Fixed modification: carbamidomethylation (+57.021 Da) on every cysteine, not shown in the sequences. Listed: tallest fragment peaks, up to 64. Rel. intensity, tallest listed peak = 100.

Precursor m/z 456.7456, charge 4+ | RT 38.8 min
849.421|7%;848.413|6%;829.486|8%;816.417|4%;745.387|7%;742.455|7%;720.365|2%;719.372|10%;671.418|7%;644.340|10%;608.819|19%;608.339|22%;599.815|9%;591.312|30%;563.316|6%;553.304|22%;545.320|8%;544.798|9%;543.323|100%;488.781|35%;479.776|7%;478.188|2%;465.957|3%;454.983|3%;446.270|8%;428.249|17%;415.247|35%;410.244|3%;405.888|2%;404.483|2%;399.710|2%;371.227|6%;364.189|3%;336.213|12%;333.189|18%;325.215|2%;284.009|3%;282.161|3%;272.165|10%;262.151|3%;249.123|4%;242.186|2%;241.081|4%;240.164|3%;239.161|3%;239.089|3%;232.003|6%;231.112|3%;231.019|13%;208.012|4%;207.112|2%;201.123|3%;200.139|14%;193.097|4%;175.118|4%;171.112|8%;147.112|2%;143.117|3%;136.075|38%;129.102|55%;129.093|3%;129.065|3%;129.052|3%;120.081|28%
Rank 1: KIEGYQEFSAKPLASR
Match probability: 99%
Share of listed intensity explained: 68%
Species: Homo sapiens
Stretches of unproven order: K1-I2
Fragment ions:
175.118	y1
262.151	y2
333.189	y3
446.270	y4
543.323	y5
272.165	y5++
671.418	y6
336.213	y6++
742.455	y7
829.486	y8
415.247	y8++
488.781	y9++
553.304	y10++
364.189	y13++++
242.186	b2
371.227	b3
428.249	b4
591.312	b5
719.372	b6
848.413	b7
479.776	y9-H2O++
608.819	y11-NH3++
816.417	b15-H2O++
563.316	a5
200.139	int(AK)
478.188	int(EGYQ)
120.081	imm(F)
136.075	imm(Y)
849.421	b7 13C

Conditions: The analysed material came from Homo sapiens. Digestion enzyme: trypsin. How were the ions fragmented? By HCD.